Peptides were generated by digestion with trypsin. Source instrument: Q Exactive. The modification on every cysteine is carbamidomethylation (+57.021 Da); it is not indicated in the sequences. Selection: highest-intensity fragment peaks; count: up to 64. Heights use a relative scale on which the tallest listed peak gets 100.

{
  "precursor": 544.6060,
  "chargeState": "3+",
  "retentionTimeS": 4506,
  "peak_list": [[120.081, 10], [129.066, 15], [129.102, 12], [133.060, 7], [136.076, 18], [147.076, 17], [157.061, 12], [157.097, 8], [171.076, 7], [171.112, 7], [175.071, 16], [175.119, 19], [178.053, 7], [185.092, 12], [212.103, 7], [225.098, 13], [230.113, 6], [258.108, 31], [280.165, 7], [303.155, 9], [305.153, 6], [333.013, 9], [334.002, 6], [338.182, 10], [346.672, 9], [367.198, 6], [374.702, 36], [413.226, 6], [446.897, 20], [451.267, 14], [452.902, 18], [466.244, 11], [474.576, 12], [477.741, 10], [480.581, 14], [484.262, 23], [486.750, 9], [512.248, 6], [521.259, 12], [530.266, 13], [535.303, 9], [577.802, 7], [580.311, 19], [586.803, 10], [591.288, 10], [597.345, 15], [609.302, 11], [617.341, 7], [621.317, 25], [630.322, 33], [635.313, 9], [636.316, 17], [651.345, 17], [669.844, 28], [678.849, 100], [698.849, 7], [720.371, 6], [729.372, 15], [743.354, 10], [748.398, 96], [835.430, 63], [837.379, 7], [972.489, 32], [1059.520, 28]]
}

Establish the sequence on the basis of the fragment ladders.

A precursor at m/z 544.6060 with charge 3+ means a neutral mass of 1630.796 Da.

y series (read from the C-terminus; start 19.018, water plus a proton):
y1 175.119: +156.101 = R
y2 338.182: +163.063 = Y
y3 451.267: +113.085 = L/I
y4 580.311: +129.044 = E
y5 651.345: +71.034 = A
y6 748.398: +97.053 = P
y7 835.430: +87.032 = S
y8 972.489: +137.059 = H
y9 1059.520: +87.031 = S
From: last y ion; to: whole peptide (MH+); difference: 572.28 = residues left unassigned

Combined: {572.28}SHSPAELYR. These steps give only the mass of each gap. Each L may be isoleucine.

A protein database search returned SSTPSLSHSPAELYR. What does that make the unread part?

572.28 Da is SSTPSL, whose residues add up to 572.281.
Its calculated mass is 1630.795 Da, and the precursor gives 1630.796.

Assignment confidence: firm, 99%
Annotation: 136.076 Y immonium | 147.076 a2 | 157.061 b2-H2O | 157.097 int PS-CO | 175.071 b2 | 175.119 y1 | 185.092 int PS | 225.098 int SH | 258.108 b3-H2O | 338.182 y2 | 374.702 y6++ | 451.267 y3 | 452.902 y12+++ | 477.741 y8-H2O++ | 486.750 y8++ | 521.259 y9-H2O++ | 530.266 y9++ | 577.802 y10-H2O++ | 580.311 y4 | 586.803 y10++ | 609.302 int PSLSHS | 621.317 y11-H2O++ | 630.322 y11++ | 651.345 y5 | 669.844 y12-H2O++ | 678.849 y12++ | 720.371 y13-H2O++ | 729.372 y13++ | 748.398 y6 | 835.430 y7 | 972.489 y8 | 1059.520 y9